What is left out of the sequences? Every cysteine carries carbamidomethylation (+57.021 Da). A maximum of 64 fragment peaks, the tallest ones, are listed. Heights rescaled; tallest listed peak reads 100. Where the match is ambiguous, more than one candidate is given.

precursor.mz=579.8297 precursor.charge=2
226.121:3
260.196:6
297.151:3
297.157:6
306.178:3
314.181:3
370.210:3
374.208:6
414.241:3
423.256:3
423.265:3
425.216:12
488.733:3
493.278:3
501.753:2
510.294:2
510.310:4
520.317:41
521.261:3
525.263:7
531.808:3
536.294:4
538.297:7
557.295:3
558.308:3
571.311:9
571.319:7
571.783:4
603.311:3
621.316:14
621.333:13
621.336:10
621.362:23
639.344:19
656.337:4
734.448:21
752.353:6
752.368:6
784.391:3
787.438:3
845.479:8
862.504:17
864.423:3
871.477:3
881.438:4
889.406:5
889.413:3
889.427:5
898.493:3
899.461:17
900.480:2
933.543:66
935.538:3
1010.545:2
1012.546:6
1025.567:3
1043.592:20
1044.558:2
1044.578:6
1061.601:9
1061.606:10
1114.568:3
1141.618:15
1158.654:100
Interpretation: PQAQLTPYIK (secure)
Mods: none
Error: +0.3 ppm
Share of listed intensity explained: 69%
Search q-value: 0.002
Annotation:
  226.121 b2
  260.196 y2
  297.157 b3
  374.208 PYI internal
  423.265 y3
  425.216 b4
  520.317 y4
  538.297 b5
  571.319 precursor-17^2
  621.336 b6-18
  621.362 y5
  639.344 b6
  734.448 y6
  845.479 y7-17
  862.504 y7
  881.438 b8-18
  899.461 b8
  933.543 y8
  1012.546 b9
  1043.592 y9-18
  1044.578 y9-17
  1061.601 y9
  1158.654 precursor

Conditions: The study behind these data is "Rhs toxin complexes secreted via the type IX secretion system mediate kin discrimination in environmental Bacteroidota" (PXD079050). Sample: Chryseobacterium nematophagum. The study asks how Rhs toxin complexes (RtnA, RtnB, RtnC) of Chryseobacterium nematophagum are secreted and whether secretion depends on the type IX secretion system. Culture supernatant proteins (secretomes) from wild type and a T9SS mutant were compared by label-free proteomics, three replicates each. Sample conditions: material: culture supernatant (secreted proteins); genotype: wild type; time: overnight culture; extract: TCA precipitation. Protein digestion was performed with trypsin. Instrument of acquisition: timsTOF HT.